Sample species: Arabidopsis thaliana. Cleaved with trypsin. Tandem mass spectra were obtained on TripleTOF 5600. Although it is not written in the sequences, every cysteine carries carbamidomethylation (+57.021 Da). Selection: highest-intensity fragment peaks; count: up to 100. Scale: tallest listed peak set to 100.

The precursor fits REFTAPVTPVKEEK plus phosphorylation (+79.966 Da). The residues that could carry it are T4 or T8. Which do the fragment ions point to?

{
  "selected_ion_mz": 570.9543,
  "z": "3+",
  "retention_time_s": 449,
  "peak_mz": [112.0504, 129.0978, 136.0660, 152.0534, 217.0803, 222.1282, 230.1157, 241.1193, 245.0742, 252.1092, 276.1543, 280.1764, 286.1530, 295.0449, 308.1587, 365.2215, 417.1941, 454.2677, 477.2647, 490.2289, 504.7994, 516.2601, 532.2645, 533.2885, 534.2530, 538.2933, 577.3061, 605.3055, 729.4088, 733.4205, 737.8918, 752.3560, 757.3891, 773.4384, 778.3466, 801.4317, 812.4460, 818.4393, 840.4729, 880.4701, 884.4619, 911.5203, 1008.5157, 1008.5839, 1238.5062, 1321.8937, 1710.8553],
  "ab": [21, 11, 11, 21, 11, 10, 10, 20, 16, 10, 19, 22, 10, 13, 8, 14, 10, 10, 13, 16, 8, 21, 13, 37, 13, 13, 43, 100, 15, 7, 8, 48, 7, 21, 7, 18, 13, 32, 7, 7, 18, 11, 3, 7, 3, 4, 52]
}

On the basis of b5 at 605.3055 and b7 at 801.4317, the site that fits is T8, not T4. The modified residue is T8: REFTAPVT(+79.97)PVKEEK.

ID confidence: 0.99
Assigned peaks: y2 = 276.1543, b2 = 286.1530, PVKE internal = 454.2677, y9-H3PO4++ = 504.7994, b4-H2O = 516.2601, y4 = 533.2885, precursor-H3PO4+++ = 538.2933, a5 = 577.3061, b5 = 605.3055, y6 = 729.4088, b7 = 801.4317, y7-H3PO4 = 812.4460, b8-H3PO4 = 884.4619, y8-H3PO4 = 911.5203, y9-H3PO4 = 1008.5839, precursor = 1710.8553